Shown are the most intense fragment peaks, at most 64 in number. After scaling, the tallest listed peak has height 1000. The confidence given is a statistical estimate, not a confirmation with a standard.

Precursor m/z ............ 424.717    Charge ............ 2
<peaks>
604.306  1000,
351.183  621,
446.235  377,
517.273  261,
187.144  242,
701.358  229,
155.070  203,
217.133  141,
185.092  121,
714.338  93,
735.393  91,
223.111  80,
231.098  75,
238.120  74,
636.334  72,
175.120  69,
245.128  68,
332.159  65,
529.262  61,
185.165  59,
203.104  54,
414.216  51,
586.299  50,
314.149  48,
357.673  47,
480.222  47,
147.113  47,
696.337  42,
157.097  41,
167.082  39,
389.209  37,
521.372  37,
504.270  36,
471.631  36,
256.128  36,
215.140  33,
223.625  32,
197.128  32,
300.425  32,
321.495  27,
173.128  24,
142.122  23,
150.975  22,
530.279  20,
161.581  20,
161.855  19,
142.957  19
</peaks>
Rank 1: FPSAPSSR
Confidence: 0.99
Mods: none
Molecular formula: C37H57N11O12
Monoisotopic mass: 847.4188 Da
Share of listed intensity explained: 66%
Cleavages seen: 5 of 7
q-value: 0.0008
Matched peaks: y6 = 604.306; y7++ = 351.183; y4 = 446.235; y5 = 517.273; y7 = 701.358; a2 = 217.133; internal-PS = 185.092; internal-PSA-H2O = 238.120; y1 = 175.120; b2 = 245.128; b3 = 332.159; y6-H2O = 586.299; b3-H2O = 314.149; internal-PS-CO = 157.097; internal-PS-H2O = 167.082; internal-PSA = 256.128; y4++ = 223.625

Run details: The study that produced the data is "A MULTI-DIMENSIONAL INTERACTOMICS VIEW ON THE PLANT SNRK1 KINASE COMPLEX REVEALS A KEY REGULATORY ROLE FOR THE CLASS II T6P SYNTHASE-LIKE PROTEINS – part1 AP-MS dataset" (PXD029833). Taxonomy: Arabidopsis thaliana. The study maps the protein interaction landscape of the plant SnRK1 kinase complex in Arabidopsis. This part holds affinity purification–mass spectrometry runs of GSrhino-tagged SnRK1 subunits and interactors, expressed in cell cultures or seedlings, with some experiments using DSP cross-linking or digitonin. The digestion used trypsin.